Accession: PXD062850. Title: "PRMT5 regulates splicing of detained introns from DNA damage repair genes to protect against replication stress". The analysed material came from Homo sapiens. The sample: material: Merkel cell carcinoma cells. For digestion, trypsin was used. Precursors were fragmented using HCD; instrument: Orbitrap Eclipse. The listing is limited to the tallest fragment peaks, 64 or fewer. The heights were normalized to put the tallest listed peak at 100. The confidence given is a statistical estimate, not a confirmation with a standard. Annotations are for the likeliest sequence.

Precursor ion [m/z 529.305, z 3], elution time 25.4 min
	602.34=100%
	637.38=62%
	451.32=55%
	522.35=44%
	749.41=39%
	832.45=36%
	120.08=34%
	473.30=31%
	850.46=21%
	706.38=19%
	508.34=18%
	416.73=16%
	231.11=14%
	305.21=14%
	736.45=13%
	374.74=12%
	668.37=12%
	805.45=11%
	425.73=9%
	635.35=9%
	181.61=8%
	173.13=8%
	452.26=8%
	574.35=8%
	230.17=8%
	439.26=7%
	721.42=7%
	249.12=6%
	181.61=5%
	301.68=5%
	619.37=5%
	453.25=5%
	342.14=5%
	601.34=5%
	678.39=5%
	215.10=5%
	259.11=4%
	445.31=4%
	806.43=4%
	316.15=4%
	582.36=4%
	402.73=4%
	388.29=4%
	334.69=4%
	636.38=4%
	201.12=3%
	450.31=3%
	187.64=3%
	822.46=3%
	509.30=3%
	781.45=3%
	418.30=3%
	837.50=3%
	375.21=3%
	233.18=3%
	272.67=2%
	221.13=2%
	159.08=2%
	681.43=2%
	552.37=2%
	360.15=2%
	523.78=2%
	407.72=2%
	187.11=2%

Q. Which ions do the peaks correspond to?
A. 451.32 y1 | 508.34 y2 | 668.37 y3 | 334.69 y3++ | 781.45 y4 | 418.30 b1 | 635.35 b3 | 706.38 b4 | 805.45 b5 | 678.39 a4 | 305.21 tag ion

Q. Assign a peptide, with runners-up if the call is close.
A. [TMTpro]-LC[Carbamidomethyl]GAVIC[Carbamidomethyl]GK[TMTpro] - 95%
Probable second peptide in the scan: [TMTpro]-PAEFTVDAK[TMTpro] (3+), giving 473.30 b2 | 522.35 y2 | 602.34 b3 | 637.38 y3 | 736.45 y4 | 749.41 b4 | 837.50 y5 | 850.46 b5